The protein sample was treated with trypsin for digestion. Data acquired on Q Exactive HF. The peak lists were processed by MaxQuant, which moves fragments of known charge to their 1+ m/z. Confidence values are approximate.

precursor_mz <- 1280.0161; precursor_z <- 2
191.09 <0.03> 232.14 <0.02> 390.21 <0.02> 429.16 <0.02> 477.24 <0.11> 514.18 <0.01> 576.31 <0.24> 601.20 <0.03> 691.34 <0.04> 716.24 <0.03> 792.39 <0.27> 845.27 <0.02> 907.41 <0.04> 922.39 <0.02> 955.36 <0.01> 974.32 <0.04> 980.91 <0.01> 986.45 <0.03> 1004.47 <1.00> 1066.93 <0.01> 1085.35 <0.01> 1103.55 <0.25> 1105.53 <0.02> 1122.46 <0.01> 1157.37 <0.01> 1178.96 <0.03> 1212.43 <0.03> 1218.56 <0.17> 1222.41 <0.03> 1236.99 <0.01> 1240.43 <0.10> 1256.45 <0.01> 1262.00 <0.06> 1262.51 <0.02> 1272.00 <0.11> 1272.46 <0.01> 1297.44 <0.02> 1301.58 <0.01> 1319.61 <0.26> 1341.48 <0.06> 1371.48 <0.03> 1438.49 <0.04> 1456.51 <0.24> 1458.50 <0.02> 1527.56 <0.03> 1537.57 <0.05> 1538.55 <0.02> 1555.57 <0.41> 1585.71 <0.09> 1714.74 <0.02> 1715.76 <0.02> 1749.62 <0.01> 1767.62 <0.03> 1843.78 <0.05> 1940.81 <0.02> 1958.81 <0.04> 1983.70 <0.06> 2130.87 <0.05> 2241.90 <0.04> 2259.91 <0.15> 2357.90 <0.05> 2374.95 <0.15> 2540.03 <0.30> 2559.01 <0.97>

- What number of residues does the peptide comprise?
  The peptide has 24 residues.

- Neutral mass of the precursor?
  By the relation M = (m/z − 1.00728) × 2, M is 2558.018 Da.

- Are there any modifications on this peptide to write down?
  None to report.

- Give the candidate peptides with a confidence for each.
  1. SPDEGDDEEEHTDVPDTDVSGTGR, very high, 99%

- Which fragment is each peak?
  y2 232.14
y4 390.21
b4 429.16
y5 477.24
PDEGD internal 514.18
y6 576.31
b6 601.20
y7 691.34
b7 716.24
y8 792.39
b8 845.27
y9 907.41
y17^2 922.39
b9 974.32
y10-18 986.45
y10 1004.47
b10-18 1085.35
y11 1103.55
y22-18^2 1178.96
a11 1212.43
y12 1218.56
b11-18 1222.41
b11 1240.43
y13-18 1301.58
y13 1319.61
b12 1341.48
b13-18 1438.49
b13 1456.51
a14 1527.56
b14-18 1537.57
b14 1555.57
y15 1585.71
y16 1714.74
y16 iso1 1715.76
b16-18 1749.62
b16 1767.62
y17 1843.78
y18-18 1940.81
y18 1958.81
b18 1983.70
y20 2130.87
y21-18 2241.90
y21 2259.91
y22-17 2357.90
y22 2374.95
prec 2559.01

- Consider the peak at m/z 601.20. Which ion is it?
  For m/z 601.20, the assignment is b6: the first 6 residues (SPDEGD), charge 1+.

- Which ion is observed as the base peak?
  At m/z 1004.47 the ion is y10, which denotes the last 10 residues (PDTDVSGTGR), charge 1+.